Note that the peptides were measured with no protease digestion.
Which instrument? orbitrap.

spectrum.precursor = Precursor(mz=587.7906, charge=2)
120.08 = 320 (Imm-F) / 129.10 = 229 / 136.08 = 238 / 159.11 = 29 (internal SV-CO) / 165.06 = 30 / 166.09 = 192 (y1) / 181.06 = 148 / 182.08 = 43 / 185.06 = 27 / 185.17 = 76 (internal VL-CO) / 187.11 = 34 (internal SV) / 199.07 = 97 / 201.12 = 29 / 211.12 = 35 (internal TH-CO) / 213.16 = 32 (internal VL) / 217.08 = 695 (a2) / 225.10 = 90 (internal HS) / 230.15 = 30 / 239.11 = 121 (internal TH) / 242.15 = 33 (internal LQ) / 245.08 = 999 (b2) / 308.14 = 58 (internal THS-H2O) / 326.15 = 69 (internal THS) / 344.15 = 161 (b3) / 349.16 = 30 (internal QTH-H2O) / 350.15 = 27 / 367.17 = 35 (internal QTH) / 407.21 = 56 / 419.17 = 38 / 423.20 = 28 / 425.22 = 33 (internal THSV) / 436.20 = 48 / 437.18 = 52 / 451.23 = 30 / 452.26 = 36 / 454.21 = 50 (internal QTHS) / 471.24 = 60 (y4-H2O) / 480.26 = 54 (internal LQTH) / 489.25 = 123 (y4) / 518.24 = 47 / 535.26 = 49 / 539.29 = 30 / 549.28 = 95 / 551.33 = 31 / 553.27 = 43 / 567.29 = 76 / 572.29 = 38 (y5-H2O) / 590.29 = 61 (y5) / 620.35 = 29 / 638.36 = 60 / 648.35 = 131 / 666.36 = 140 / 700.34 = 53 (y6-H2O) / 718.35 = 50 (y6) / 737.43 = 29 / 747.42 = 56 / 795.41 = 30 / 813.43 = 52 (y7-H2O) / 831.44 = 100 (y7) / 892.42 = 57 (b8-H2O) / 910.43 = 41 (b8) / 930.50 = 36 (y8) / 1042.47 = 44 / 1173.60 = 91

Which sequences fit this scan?
DEVLQTHSVF
ID confidence: 0.99

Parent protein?
Ribosome maturation protein SBDS (SBDS, Q9Y3A5), residues 48 to 57.

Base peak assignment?
That's b2 at m/z 245.08, in other words the first 2 residues (DE), charge 1+.

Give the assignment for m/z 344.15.
Peak at m/z 344.15, assigned b3: the first 3 residues (DEV), charge 1+.

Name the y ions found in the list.
y1, y4, y5, y6, y7 and y8.